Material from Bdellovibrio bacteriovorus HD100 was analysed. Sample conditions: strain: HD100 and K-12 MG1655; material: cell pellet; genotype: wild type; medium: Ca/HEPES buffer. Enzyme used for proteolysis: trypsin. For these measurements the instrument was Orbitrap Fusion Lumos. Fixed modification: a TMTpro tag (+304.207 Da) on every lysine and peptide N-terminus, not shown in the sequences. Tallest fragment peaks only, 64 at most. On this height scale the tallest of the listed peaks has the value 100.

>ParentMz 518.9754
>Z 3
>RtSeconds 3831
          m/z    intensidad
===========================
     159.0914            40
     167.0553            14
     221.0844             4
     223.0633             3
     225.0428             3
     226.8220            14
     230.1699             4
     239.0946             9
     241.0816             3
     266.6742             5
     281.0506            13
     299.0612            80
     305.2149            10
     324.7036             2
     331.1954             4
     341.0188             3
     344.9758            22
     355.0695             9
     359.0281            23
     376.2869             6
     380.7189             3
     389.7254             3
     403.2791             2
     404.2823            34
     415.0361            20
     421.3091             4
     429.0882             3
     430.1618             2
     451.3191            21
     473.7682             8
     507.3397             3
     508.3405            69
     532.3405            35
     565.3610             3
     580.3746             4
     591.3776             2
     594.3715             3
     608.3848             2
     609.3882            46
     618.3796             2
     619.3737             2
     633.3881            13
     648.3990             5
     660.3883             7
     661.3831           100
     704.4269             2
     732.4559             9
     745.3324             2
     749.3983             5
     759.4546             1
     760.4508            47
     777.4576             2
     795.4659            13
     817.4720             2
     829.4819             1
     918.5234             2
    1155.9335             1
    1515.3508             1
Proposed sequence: VQEVWTGK
Confidence: 0.99
Chemical formula: C59[13C]14H117N13[15N]4O19
Precursor error: -1.2 ppm
Cleavages seen: 7 of 7
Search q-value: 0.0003
Source protein: Uncharacterized protein (Bd0086, Q6MRJ3)
Measured neutral mass: 1553.904 Da
Order not fixed by the main ion series: none
Fragment ions: 159.0914 [immonium W], 305.2149 [cleaved tag], 376.2869 [a_1+], 389.7254 [y_4-NH3++], 404.2823 [b_1+], 451.3191 [y_1+], 508.3405 [y_2+], 532.3405 [b_2+], 591.3776 [y_3-H2O+], 609.3882 [y_3+], 633.3881 [a_3+], 661.3831 [b_3+], 732.4559 [a_4+], 760.4508 [b_4+], 777.4576 [y_4-H2O+], 795.4659 [y_4+]